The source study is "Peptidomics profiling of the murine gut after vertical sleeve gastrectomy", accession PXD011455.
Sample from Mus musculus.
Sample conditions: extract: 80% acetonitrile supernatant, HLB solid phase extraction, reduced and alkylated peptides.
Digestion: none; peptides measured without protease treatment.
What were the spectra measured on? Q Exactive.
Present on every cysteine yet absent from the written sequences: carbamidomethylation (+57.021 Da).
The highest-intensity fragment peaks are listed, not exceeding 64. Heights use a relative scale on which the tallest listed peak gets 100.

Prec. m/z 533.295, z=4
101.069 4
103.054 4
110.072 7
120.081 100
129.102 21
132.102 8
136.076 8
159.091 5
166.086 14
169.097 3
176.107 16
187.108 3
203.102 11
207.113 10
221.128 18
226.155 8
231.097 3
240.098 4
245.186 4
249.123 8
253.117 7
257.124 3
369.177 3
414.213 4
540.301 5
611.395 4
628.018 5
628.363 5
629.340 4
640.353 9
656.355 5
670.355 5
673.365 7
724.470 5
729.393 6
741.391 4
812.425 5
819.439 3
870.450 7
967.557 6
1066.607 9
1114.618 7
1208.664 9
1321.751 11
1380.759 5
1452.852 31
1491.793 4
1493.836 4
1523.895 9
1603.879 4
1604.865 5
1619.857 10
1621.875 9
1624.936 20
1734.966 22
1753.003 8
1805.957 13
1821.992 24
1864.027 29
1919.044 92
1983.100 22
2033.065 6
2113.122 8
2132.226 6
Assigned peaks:
132.102,y1
245.186,y2
611.395,y5
724.470,y6
967.557,y9
1114.618,y10
1452.852,y13
1523.895,y14
1624.936,y15
1753.003,y16
628.018,y17+++
1983.100,y18
249.123,b2
629.340,b17+++
1864.027,y17-H2O
221.128,a2
169.097,AP internal
203.102,TE-CO internal
226.155,PK internal
231.097,TE internal
101.069,Imm-Q
110.072,Imm-H
120.081,Imm-F
ID: FTEQTAPKIFGGEIKTHIL
Estimated confidence: 99%
Other possibilities: -
PTMs: none
Monoisotopic mass: 2129.1521 Da
Explained intensity: 45%
Bond coverage: 12 of 18
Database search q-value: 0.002
Protein: Protein disulfide-isomerase (P4hb, P09103)
Location: 242-260
Organism: Mus musculus
Order taken from the database: P7-I9, G11-E13, K15-H17